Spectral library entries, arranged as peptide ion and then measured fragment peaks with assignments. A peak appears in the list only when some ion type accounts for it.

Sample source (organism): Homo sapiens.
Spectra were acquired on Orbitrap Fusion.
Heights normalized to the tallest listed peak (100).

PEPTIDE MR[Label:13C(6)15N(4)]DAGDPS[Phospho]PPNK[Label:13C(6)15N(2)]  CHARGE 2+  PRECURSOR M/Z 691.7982
137.116 12 y1-H2O
155.127 3 y1
281.131 2 b2-NH3
298.157 2 b2
349.194 2 y3-NH3
366.219 8 y3
413.184 2 b3
445.265 3 y4-H2O
460.202 5 b9-H3PO4 2+
463.276 37 y4
629.349 47 y6-H3PO4
638.256 4 b6-H2O
642.810 74 precursor-H3PO4 2+
656.269 100 b6
727.328 8 y6
822.343 23 b8-H3PO4
919.395 2 b9-H3PO4
Confidence: 99%